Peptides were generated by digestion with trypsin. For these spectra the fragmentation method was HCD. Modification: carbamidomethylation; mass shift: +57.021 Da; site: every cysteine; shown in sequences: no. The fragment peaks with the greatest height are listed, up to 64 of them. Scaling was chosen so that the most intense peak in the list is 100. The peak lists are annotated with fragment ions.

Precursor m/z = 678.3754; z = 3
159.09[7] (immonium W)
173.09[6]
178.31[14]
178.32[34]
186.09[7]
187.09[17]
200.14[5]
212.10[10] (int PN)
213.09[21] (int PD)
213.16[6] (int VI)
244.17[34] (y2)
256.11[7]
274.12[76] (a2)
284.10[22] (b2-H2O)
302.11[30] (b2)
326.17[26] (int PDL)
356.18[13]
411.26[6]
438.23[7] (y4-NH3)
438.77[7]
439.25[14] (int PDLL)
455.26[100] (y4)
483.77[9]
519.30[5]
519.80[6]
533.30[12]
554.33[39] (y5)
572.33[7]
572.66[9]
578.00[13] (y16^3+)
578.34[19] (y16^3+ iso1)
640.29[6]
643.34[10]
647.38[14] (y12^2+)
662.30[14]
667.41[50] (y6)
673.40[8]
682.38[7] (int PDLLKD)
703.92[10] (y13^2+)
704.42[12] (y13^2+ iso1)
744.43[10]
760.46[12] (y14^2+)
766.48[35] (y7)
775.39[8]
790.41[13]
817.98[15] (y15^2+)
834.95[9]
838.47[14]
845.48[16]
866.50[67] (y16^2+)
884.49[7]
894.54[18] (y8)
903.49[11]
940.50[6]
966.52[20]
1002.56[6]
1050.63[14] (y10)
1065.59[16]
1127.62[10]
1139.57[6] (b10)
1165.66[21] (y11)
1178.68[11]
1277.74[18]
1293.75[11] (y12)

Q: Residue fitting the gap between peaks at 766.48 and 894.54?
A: The distance between the peaks is 128.06, which fits the residue mass of glutamine (Q), 128.06.

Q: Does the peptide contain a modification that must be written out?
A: None.

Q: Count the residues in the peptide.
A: 18 amino acid residues.

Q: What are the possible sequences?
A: DWPDLLKDGVQVIVPNPK (99%)